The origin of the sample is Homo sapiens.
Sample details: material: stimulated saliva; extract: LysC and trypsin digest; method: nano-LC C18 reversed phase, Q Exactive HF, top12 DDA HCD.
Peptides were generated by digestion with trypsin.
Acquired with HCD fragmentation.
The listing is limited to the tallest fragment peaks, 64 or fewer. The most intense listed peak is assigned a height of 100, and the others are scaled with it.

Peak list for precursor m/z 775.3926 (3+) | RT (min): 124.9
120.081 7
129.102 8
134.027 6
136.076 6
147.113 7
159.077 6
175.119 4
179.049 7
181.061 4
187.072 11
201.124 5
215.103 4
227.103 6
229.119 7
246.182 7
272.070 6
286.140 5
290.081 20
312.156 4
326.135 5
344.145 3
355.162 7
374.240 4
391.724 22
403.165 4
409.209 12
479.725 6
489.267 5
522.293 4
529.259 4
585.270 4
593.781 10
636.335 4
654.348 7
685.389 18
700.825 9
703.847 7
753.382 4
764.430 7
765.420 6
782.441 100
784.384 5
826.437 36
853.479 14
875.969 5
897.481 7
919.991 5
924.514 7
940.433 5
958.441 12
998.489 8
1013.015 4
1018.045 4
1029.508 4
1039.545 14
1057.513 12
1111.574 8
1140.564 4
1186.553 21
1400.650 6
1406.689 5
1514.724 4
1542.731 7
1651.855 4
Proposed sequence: C(+57.02)Q(+0.98)LGDRLNVEVDAAPPVDLNK
Conf.: very strong
Mods: carbamidomethylation on C1 and deamidation on Q2 | Chemical formula: C98H162N28O35S | Error: +3.5 ppm | Measured neutral mass: 2323.156 Da | Order not fixed by the main ion series: C1-Q2, G4-N8, P16-V17, L19-N20
What each peak is: 782.441: y7; 391.724: y7++; 1186.553: b10; 290.081: b2; 685.389: y6; 853.479: y8; 1039.545: y10; 958.441: b8; 409.209: internal PPVD; 1057.513: b9; 187.072: internal DA; 593.781: b10++; 700.825: b12++; 129.102: y1-H2O; 355.162: internal DAAP; 924.514: y9; 147.113: y1; 764.430: y7-H2O; 1542.731: b14; 229.119: internal VE; 159.077: internal DA-CO; 765.420: y7-NH3; 272.070: b2-H2O; 1400.650: b12; 479.725: b8++; 201.124: internal VE-CO; 489.267: y4; 326.135: internal EVD-H2O; 286.140: internal LGD; 940.433: b8-H2O; 529.259: b9++; 585.270: b10-NH3++; 312.156: internal PVD; 403.165: b3; 522.293: internal PPVDL; 215.103: internal VD; 636.335: internal PPVDLN; 1514.724: a14; 1018.045: y19++; 374.240: y3; 344.145: internal EVD